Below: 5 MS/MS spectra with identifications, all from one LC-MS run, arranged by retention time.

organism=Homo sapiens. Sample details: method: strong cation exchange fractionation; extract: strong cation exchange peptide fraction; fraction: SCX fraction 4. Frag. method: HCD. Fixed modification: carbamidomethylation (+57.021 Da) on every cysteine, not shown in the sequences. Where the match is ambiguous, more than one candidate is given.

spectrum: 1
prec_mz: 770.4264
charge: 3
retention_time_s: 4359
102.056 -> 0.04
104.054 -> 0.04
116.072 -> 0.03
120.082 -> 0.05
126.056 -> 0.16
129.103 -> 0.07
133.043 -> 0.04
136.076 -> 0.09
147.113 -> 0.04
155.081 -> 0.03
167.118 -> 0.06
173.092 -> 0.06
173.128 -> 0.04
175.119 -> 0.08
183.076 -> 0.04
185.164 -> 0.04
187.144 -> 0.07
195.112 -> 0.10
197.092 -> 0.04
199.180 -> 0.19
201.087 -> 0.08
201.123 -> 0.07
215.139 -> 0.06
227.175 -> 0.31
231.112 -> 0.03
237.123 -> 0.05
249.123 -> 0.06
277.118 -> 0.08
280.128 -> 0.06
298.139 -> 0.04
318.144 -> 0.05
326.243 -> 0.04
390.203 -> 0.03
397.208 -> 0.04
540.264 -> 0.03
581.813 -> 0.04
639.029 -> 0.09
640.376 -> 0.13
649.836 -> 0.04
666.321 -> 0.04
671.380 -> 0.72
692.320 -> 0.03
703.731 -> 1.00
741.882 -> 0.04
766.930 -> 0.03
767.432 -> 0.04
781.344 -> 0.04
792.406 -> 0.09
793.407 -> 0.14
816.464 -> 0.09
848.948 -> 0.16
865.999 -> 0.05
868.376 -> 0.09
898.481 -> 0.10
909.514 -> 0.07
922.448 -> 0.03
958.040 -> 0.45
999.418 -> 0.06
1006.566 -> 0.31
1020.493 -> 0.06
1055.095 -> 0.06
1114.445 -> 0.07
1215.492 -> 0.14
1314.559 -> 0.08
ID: EAPPPSVVTRPEPQALPSPAIR
P(correct): 0.90
Alternatives: none in contention
Assignments:
ion	m/z
a1	102.056
a2	173.092
y1	175.119
b2-H2O	183.076
b2	201.087
b3-H2O	280.128
b3	298.139
y6	640.376
y19 3+	671.380
y20 3+	703.731
y14 2+	766.930
y14 2+ iso1	767.432
y15 2+	816.464
y16 2+	865.999
y17 2+	909.514
y18 2+	958.040
y19 2+	1006.566
y20 2+	1055.095

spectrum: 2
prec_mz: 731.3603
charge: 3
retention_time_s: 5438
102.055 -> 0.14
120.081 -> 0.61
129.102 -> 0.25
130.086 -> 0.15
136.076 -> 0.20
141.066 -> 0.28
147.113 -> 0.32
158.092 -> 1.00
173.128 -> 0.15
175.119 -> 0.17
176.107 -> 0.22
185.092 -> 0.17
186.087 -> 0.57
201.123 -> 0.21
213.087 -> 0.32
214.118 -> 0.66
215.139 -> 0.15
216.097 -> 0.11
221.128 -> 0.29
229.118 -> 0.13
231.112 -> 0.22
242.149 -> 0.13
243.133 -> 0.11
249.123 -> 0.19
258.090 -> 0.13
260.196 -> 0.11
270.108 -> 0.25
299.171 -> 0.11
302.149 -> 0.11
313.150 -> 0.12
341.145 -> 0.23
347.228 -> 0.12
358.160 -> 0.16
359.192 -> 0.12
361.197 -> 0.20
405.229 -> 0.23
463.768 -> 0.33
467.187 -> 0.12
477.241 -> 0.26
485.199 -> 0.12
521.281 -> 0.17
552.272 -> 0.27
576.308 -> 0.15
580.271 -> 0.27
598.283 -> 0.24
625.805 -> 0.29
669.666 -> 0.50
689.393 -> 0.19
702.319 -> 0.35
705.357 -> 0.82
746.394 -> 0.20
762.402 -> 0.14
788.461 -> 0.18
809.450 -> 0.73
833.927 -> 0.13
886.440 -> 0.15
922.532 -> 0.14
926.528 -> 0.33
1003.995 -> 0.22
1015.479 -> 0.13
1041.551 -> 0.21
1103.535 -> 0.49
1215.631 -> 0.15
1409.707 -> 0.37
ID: NAPDGAGSLPCTELPHDLSLK
P(correct): 0.90
Alternatives: none in contention
Assignments:
ion	m/z
Imm-E	102.055
y1-H2O	129.102
y1-NH3	130.086
y1	147.113
a2	158.092
b2	186.087
internal AGS	216.097
y2	260.196
internal PDG	270.108
internal APDG	341.145
y3	347.228
y7 2+	405.229
internal PDGAGS	485.199
y19 3+	669.666
y12 2+	705.357
y7	809.450
y15 2+	833.927
y8	922.532
y19 2+	1003.995
y12	1409.707

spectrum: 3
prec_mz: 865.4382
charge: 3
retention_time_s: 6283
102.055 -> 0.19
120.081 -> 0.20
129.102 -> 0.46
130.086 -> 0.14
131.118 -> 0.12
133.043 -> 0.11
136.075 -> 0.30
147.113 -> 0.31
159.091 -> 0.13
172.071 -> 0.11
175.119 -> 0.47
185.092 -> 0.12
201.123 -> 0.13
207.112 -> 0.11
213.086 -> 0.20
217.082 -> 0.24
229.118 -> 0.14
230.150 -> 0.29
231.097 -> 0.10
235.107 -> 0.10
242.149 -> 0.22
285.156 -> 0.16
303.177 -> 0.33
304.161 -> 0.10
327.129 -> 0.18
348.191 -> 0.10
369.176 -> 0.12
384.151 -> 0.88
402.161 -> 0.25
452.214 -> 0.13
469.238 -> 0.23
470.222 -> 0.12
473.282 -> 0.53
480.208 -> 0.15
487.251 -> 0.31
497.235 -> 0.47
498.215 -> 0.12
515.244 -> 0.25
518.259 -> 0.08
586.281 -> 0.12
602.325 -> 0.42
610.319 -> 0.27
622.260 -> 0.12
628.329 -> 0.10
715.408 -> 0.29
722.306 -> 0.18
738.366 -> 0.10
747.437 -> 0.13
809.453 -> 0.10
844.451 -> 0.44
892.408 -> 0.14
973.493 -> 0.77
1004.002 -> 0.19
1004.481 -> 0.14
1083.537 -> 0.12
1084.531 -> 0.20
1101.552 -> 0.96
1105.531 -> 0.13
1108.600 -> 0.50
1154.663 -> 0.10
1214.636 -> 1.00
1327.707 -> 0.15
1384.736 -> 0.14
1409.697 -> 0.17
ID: (carb)-HLREMRETNGLLQEELEGLQR
P(correct): 0.99
Alternatives: none in contention
Assignments:
ion	m/z
Imm-E	102.055
y1	175.119
internal NGL	285.156
y2	303.177
internal ETNG	402.161
y4	473.282
y8 2+	487.251
y5	602.325
y6	715.408
y7	844.451
y8	973.493
y9-H2O	1083.537
y9-NH3	1084.531
y9	1101.552
y10	1214.636
y12	1384.736

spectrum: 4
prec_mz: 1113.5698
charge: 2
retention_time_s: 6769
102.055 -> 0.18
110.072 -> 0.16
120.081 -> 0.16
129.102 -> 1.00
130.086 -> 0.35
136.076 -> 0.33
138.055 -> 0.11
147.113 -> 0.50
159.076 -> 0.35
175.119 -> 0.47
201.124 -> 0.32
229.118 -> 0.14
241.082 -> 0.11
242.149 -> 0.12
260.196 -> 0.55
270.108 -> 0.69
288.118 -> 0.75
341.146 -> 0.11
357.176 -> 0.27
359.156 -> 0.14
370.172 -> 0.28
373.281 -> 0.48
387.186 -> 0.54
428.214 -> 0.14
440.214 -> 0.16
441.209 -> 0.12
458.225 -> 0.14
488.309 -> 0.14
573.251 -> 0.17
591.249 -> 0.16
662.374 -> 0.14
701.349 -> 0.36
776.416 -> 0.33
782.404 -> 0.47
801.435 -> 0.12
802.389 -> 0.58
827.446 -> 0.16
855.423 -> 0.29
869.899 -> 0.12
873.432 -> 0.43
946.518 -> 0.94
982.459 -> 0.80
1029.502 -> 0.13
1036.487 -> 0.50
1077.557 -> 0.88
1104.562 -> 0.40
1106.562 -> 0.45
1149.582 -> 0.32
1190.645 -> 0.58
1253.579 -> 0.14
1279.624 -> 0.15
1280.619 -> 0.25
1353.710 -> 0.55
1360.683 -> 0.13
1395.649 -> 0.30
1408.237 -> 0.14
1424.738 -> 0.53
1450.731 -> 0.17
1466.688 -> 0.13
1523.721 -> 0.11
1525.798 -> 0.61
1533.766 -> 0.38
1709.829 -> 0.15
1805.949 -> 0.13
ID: GTEVADKTAYLMGLNSSDLLK
P(correct): 0.99
Alternatives: none in contention
Assignments:
ion	m/z
Imm-E	102.055
y1-H2O	129.102
y1-NH3	130.086
Imm-Y	136.076
y1	147.113
b2	159.076
internal EV-CO	201.124
internal EV	229.118
y2	260.196
b3-H2O	270.108
b3	288.118
y3	373.281
b4	387.186
b5-H2O	440.214
b5	458.225
y4	488.309
b6	573.251
y6	662.374
b7	701.349
y7	776.416
b8	802.389
y15 2+	827.446
b9-H2O	855.423
b9	873.432
y9	946.518
b10	1036.487
y10	1077.557
precursor-H2O 2+	1104.562
b11	1149.582
y11	1190.645
b12	1280.619
y12	1353.710
y13	1424.738
b14	1450.731
y14	1525.798

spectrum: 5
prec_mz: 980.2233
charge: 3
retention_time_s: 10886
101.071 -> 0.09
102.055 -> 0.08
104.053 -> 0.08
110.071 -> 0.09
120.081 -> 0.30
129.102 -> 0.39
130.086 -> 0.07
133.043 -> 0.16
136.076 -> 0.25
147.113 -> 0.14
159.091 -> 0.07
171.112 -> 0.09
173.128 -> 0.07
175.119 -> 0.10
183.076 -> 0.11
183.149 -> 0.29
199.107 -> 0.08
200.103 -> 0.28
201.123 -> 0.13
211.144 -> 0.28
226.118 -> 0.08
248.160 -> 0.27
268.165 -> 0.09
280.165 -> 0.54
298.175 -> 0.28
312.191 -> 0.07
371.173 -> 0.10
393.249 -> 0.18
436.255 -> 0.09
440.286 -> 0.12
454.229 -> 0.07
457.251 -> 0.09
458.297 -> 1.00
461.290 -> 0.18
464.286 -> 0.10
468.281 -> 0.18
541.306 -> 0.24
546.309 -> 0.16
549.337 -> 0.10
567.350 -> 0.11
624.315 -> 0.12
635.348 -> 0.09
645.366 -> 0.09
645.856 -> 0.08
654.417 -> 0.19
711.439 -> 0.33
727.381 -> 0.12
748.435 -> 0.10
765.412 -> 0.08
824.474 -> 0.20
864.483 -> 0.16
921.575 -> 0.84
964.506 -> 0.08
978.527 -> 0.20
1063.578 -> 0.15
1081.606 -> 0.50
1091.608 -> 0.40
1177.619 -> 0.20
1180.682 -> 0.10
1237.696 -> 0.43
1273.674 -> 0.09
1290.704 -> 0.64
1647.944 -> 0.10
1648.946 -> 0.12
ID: AQPPLQLSEVNIPLSLGVCPLGPVPLTK isolated at M+1
P(correct): 0.90
Alternatives: none in contention
Assignments:
ion	m/z
Imm-Q	101.071
Imm-E	102.055
y1-H2O	129.102
y1-NH3	130.086
Imm-C(cam)	133.043
y1	147.113
internal LG	171.112
internal LS-CO	173.128
b2-NH3	183.076
internal PL-CO	183.149
b2	200.103
internal LS	201.123
internal PL	211.144
internal QP	226.118
y2	248.160
internal PLG	268.165
internal PLS-H2O	280.165
internal PLS	298.175
internal PLT	312.191
internal CPL	371.173
internal QPPL	436.255
y4-H2O	440.286
y4	458.297
y9 2+	461.290
internal PLGPV	464.286
internal PLSLG	468.281
y10 2+	541.306
internal PPLQL	549.337
internal PLSLGV	567.350
b6	635.348
y6	654.417
y7	711.439
b7	748.435
y16 2+	824.474
y9	921.575
b9	964.506
b10	1063.578
y10	1081.606
b11	1177.619
y11	1180.682
y12	1237.696
b12-NH3	1273.674
b12	1290.704
y16	1647.944
y16 iso1	1648.946